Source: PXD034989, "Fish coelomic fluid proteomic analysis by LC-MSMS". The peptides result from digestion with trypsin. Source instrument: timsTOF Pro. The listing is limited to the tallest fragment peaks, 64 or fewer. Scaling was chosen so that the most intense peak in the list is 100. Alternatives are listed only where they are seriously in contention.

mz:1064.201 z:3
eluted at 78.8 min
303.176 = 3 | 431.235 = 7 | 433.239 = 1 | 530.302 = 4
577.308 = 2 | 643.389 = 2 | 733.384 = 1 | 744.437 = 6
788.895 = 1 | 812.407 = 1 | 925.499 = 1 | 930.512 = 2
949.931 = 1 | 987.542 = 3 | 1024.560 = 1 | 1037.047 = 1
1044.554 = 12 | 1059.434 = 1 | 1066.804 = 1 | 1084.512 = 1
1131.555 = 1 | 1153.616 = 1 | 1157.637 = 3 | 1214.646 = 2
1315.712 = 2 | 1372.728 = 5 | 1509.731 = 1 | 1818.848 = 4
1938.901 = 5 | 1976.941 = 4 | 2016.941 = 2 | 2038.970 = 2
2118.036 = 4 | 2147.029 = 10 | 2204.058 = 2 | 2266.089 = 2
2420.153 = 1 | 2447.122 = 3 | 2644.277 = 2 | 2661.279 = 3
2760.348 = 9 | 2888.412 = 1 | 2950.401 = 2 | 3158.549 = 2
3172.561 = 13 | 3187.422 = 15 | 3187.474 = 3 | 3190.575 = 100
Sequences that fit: {"IKPAGSEEIVEVYC[Carbamidomethyl]DQGTGLGGWTLVQQR": 0.99}
Mods: carbamidomethylation on C14
Elemental formula: C139H220N38O46S
Calculated mass: 3189.5765 Da
Intensity explained: 79%
Backbone bonds with an ion: 17 of 28
Measured neutral mass: 3189.581 Da
Residues whose order the peaks leave open: I1-E8, Y13-Q16, Q28-R29
Fragment ions:
precursor 3190.575
y9 1044.554
b20 2147.029
b26 2760.348
y3 431.235
y6 744.437
y17 1938.901
y13 1372.728
b16 1818.848
y4 530.302
b18 1976.941
b23 2447.122
y10 1157.637
b25 2661.279
y8 987.542
y2 303.176
b21 2204.058
y20 2266.089
y12 1315.712
y5 643.389
y11 1214.646
b19-NH3 2016.941
y7 930.512
b25-NH3 2644.277
b11++ 577.308
b8 812.407
b27 2888.412
b11 1153.616
b9 925.499
b10 1024.560